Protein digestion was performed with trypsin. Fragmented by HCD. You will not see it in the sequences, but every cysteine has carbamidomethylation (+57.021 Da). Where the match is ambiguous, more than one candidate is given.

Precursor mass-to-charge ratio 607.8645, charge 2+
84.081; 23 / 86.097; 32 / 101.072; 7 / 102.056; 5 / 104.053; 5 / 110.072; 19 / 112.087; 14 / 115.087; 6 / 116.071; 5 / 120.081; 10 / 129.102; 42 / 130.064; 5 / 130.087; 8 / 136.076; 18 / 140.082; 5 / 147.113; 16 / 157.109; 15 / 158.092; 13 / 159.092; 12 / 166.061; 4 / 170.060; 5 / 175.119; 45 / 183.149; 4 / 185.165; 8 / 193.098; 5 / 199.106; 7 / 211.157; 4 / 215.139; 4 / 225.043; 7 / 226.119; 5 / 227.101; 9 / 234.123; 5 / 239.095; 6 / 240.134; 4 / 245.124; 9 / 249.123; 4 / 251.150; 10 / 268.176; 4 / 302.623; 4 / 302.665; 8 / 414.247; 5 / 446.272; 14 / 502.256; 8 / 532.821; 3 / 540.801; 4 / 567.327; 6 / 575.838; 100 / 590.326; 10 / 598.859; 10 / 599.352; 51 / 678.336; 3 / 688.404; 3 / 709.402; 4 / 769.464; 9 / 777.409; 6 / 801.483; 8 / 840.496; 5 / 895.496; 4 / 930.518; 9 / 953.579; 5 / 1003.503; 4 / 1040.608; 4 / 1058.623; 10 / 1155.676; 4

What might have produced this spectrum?
  RKEIIEALSR: 0.99

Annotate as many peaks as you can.
84.081 is immonium K-17, 86.097 is immonium L/I, 102.056 is immonium E, 112.087 is immonium R-17, 157.109 is y1-18, 158.092 is y1-17, 175.119 is y1, 245.124 is y2-17, 268.176 is b2-17, 414.247 is b3, 446.272 is y4, 598.859 is prec-18^2, 599.352 is prec-17^2, 688.404 is y6, 769.464 is b6, 801.483 is y7, 840.496 is b7, 930.518 is y8, 953.579 is b8, 1040.608 is b9, 1058.623 is y9

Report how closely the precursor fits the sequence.
By calculation the m/z is 607.8644, which means an error of +0.1 ppm.

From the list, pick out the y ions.
y1, y4, y6, y7, y8 and y9.

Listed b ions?
b3, b6, b7, b8 and b9.